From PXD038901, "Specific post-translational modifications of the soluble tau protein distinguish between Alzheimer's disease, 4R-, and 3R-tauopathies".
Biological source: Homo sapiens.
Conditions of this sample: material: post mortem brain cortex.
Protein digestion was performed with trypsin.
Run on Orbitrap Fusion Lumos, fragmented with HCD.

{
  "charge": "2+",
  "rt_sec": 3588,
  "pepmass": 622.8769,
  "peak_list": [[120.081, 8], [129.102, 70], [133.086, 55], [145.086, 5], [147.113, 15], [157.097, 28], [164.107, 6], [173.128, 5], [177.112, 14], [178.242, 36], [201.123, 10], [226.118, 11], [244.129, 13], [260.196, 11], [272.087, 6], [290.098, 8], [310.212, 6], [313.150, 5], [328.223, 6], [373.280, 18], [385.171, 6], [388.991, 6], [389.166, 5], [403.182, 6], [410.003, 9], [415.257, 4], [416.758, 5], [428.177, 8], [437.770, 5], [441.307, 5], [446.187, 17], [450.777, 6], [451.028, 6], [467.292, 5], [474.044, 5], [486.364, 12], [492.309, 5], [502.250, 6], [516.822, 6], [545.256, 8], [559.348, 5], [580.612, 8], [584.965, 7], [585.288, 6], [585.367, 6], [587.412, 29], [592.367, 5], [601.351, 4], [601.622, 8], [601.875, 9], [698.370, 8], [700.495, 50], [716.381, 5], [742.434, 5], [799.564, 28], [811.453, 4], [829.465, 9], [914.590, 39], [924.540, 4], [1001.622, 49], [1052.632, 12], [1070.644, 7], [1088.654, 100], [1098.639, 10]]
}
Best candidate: (carb)-LSSDVLTLLIK
Posterior probability: 0.80
Lower-ranked matches: something unlisted (confidence 0.20)
Measured neutral mass: 1243.739 Da
Peak labels:
147.113  y1
260.196  y2
373.280  y3
486.364  y4
587.412  y5
700.495  y6
799.564  y7
914.590  y8
1001.622  y9
1088.654  y10
157.097  b1
244.129  b2
446.187  b4
545.256  b5
1098.639  b10
492.309  y9-H2O(2+)
1070.644  y10-H2O
226.118  b2-H2O
313.150  b3-H2O
428.177  b4-H2O
129.102  a1
272.087  SSD-H2O internal
290.098  SSD internal
310.212  LTL-H2O internal
328.223  LTL internal
389.166  SSDV internal
441.307  LTLL internal